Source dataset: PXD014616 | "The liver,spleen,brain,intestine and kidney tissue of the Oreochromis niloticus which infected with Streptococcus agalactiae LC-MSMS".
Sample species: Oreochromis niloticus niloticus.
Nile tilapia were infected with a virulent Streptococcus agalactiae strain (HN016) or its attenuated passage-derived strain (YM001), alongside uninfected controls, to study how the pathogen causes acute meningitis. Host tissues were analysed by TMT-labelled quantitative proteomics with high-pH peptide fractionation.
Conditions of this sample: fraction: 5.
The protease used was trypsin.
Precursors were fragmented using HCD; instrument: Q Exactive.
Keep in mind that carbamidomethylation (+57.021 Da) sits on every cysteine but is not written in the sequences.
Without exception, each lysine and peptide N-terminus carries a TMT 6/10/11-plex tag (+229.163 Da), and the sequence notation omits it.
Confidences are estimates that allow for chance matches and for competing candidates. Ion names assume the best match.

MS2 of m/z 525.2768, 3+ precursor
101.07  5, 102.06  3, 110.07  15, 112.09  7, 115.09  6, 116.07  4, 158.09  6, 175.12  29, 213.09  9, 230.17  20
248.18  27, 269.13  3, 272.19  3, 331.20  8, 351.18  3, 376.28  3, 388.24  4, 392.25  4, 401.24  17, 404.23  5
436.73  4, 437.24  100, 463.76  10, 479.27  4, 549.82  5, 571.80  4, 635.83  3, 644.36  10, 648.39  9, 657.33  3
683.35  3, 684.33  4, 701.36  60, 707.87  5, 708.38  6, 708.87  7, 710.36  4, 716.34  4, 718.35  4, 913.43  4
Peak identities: immonium Q 101.07, immonium E 102.06, immonium R-NH3 112.09, y1-NH3 158.09, y1 175.12, internal PD 213.09, tag ion 230.17, b4^2+ 331.20, y6^2+ 351.18, b2 404.23, b6^2+ 437.24, b9^2+ 571.80, b10^2+ 635.83, b4-NH3 644.36, y6-H2O 683.35, y6-NH3 684.33, y6 701.36, y8 913.43
Possible sequences:
1. SSTRPDPTAQER [99%]
Modified residues: only the fixed ones
Elemental formula: C61[13C]4H109N20[15N]O24
Theoretical neutral mass: 1572.8059 Da
Precursor mass error: +1.7 ppm
Backbone bonds with an ion: 6 of 11
Protein: Kinectin 1 (KTN1, A0A669EL18)
Location: 370-381
Taxon: Oreochromis niloticus
Observed mass: 1572.809 Da
Residues the ladder does not order: S1-S2, T3-R4, P5-D6, P7-A9